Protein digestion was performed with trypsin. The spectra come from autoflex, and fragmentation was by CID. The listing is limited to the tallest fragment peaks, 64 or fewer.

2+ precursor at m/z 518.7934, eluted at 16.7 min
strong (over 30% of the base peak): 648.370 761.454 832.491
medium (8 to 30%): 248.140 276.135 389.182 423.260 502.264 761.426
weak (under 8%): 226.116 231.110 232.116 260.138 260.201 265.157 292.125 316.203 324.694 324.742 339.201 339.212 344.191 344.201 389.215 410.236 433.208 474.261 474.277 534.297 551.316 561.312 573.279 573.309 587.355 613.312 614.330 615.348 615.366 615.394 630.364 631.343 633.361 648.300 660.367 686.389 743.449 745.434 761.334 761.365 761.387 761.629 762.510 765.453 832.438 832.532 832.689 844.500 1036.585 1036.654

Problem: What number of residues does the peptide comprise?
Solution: 8 amino acid residues.

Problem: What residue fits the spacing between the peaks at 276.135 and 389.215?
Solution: They sit 113.080 apart, and that matches leucine or isoleucine (L/I) (residue mass 113.084).

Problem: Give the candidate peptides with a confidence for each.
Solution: [Carbamidomethyl]-FALPQYLK [85%]

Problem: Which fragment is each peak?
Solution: 226.116 is int PQ, 248.140 is a2, 260.201 is y2, 276.135 is b2, 324.694 is y5++, 339.201 is int LPQ, 389.182 is int PQY, 389.215 is b3, 410.236 is int ALPQ, 423.260 is y3, 502.264 is int LPQY, 534.297 is y4-NH3, 551.316 is y4, 614.330 is b5, 631.343 is y5-NH3, 648.370 is y5, 761.454 is y6, 832.491 is y7, 1036.585 is prec

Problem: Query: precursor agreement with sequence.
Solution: From the calculated m/z, 518.7949, an error of -3.0 ppm follows.

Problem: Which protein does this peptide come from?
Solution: Alpha-S2-casein (CSN1S2, P02663, Bos taurus), residues 189 to 196.

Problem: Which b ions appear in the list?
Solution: b2, b3 and b5.

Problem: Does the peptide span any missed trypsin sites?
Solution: None.